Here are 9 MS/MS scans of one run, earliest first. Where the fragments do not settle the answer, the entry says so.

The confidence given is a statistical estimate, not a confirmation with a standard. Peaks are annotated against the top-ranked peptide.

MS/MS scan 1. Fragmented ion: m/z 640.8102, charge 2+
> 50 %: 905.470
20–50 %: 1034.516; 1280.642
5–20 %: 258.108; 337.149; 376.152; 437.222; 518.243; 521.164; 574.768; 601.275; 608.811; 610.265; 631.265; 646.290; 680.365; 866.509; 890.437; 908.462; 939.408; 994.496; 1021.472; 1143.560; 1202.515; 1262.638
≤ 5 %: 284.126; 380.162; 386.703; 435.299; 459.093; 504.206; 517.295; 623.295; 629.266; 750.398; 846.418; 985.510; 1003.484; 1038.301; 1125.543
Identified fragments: [(517.295, "y4"), (680.365, "y5"), (905.470, "y7"), (1034.516, "y8"), (376.152, "b3"), (601.275, "b5"), (608.811, "precursor-CH4SO(2+)")]
Candidate: M[+15.9949]VEPQYQELK (prob. 90%)
Cleavages seen: 4 of 9 | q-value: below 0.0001 | Measured neutral mass: 1279.606 Da | Stretches of unproven order: M1-V2, P4-Q5, Q7-K10

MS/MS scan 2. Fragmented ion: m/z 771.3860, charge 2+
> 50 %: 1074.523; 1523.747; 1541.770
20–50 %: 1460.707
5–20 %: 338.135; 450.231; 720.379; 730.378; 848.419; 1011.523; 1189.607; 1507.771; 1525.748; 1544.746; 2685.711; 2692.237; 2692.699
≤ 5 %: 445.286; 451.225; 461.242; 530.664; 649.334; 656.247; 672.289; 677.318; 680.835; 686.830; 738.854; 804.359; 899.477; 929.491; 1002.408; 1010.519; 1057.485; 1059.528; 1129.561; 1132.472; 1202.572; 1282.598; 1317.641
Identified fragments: [(720.379, "y6"), (848.419, "y7"), (1074.523, "y9"), (1282.598, "b11"), (1057.485, "y9-NH3"), (338.135, "b3-NH3"), (450.231, "b4-H2O"), (451.225, "b4-NH3"), (677.318, "b6-NH3"), (1541.770, "precursor")]
Candidate: QPELPEQQM[+15.9949]GQLK (prob. 90%)
Cleavages seen: 4 of 12 | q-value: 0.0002 | Measured neutral mass: 1540.757 Da | Stretches of unproven order: Q1-L4, P5-E6, Q8-Q11, L12-K13

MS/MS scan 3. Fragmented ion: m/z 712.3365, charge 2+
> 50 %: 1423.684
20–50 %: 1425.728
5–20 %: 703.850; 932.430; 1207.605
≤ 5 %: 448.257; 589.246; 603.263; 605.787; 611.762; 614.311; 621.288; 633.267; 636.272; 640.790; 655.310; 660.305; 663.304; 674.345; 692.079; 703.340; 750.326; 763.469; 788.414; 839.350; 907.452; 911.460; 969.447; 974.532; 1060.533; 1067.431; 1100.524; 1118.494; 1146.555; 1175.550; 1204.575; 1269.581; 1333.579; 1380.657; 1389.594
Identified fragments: [(448.257, "y4"), (674.345, "y6"), (932.430, "y8"), (1060.533, "y9"), (1207.605, "y10"), (621.288, "b5"), (750.326, "b6"), (703.340, "precursor-H2O(2+)")]
Candidate: TDFKEEPEPGFK (prob. 90%)
Cleavages seen: 6 of 11 | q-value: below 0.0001 | Measured neutral mass: 1422.658 Da | Stretches of unproven order: T1-D2, P7-E8, P9-K12

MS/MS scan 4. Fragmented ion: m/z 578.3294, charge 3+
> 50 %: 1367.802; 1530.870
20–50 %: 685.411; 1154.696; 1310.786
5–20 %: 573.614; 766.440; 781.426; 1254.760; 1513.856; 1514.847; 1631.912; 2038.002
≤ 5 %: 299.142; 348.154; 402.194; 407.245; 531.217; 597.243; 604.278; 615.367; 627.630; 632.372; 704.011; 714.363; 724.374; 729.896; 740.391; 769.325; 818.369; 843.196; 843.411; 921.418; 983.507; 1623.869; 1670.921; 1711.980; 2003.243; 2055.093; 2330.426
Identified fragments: [(1154.696, "y11"), (1310.786, "y13"), (1367.802, "y14"), (1530.870, "y15"), (1631.912, "y16"), (1513.856, "y15-NH3"), (348.154, "b3-H2O")]
Candidate: TTYGGVSGTAIRPIALR (prob. 90%)
Cleavages seen: 5 of 16 | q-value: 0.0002 | Measured neutral mass: 1731.966 Da | Stretches of unproven order: G5-V6, S7-R17

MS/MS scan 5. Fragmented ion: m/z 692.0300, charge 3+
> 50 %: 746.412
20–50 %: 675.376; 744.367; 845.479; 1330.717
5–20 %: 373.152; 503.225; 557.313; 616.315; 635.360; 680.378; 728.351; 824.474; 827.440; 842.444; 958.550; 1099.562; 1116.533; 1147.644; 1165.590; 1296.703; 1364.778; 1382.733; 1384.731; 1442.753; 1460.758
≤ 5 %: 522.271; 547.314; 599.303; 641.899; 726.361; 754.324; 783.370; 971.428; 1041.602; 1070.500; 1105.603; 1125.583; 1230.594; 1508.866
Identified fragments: [(547.314, "y5"), (675.376, "y7"), (746.412, "y8"), (845.479, "y9"), (958.550, "y10"), (1105.603, "y11"), (1330.717, "y13"), (503.225, "b5"), (616.315, "b6"), (744.367, "b7"), (1116.533, "b10"), (1041.602, "y11-CH4SO"), (726.361, "b7-H2O"), (1165.590, "b11-CH4SO"), (373.152, "int(PQM[+15.9949])")]
Candidate: VAM[+15.9949]ANIQPQM[+15.9949]LVAGATSIAR (prob. 90%)
Cleavages seen: 9 of 19 | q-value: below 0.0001 | Measured neutral mass: 2073.068 Da | Stretches of unproven order: V1-N5, P8-Q9, G14-A15, T16-R20

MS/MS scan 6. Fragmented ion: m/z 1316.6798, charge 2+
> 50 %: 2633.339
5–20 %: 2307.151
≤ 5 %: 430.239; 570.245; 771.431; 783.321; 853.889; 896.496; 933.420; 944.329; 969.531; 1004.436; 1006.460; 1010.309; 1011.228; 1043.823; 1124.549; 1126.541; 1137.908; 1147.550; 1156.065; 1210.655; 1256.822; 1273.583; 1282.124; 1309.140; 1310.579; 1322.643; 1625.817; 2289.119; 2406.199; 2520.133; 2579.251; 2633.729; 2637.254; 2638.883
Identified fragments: [(1124.549, "y9"), (1322.643, "y11"), (1625.817, "y14"), (2307.151, "y21"), (2406.199, "y22"), (2289.119, "y21-H2O")]
Candidate: LIVPNSNGVITTTPTPPGQYFYPR (prob. 60%)
Measured neutral mass: 2631.345 Da

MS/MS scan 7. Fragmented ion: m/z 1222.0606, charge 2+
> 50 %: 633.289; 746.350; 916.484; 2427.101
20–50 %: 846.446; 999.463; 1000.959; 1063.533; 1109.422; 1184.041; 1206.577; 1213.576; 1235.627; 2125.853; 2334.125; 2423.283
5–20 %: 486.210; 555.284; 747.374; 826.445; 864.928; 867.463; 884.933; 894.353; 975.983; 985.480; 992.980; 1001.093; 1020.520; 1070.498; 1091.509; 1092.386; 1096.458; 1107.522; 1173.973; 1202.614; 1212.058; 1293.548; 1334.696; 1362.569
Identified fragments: [(633.289, "y5"), (916.484, "y8"), (1063.533, "y9"), (1235.627, "y11"), (1334.696, "y12"), (1109.422, "b10"), (1362.569, "b13-H2O")]
Candidate: DDTIM[+15.9949]ATESEVTAFAVLDQDQK (prob. 60%)
Measured neutral mass: 2442.107 Da

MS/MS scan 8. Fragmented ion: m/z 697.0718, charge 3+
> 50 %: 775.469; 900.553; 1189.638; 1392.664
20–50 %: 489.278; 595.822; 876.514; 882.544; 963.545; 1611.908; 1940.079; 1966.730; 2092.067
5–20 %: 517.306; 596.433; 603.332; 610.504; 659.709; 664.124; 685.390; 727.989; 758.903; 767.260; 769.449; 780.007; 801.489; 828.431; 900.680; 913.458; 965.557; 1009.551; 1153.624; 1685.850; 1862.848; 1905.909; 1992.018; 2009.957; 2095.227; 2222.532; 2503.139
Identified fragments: [(775.469, "y7"), (876.514, "y8"), (963.545, "y9"), (1189.638, "y11"), (801.489, "b7"), (900.553, "b8"), (882.544, "b8-H2O")]
Candidate: LPYKVLSVPESTPFTAVLK (prob. 90%)
Cleavages seen: 5 of 18 | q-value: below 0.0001 | Measured neutral mass: 2088.194 Da | Stretches of unproven order: L1-S7, P9-E10, P13-K19

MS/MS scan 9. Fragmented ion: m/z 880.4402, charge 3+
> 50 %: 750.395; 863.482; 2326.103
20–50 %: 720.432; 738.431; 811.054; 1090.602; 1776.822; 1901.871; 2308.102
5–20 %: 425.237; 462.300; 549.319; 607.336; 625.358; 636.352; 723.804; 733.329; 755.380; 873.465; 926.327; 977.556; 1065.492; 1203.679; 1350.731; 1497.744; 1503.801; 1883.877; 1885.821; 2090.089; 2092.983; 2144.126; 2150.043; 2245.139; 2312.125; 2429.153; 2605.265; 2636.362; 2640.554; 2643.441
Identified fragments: [(549.319, "y5"), (636.352, "y6"), (750.395, "y7"), (863.482, "y8"), (1090.602, "y10"), (1203.679, "y11"), (1350.731, "y12"), (1497.744, "y13"), (1901.871, "y17"), (1065.492, "y19(2+)"), (2326.103, "y21"), (625.358, "b6"), (738.431, "b7"), (1776.822, "b16"), (1883.877, "y17-H2O"), (2308.102, "y21-H2O"), (607.336, "b6-H2O"), (720.432, "b7-H2O"), (425.237, "int(IPVD)")]
Candidate: ISIPVDISDSDM[+15.9949]M[+15.9949]LNIINSSITTK (prob. 99%)
Cleavages seen: 12 of 23 | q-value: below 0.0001 | Measured neutral mass: 2638.299 Da | Stretches of unproven order: I1-I3, P4-V5, S8-D11, N15-I16, S20-K24

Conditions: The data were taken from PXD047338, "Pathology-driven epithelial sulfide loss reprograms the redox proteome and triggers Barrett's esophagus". Sample species: Homo sapiens. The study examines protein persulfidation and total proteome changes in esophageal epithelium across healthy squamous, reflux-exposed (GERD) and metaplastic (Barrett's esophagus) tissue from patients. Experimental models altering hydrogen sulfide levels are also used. The sample: material: esophageal biopsy. Protein digestion was performed with trypsin. Run on timsTOF Pro 2.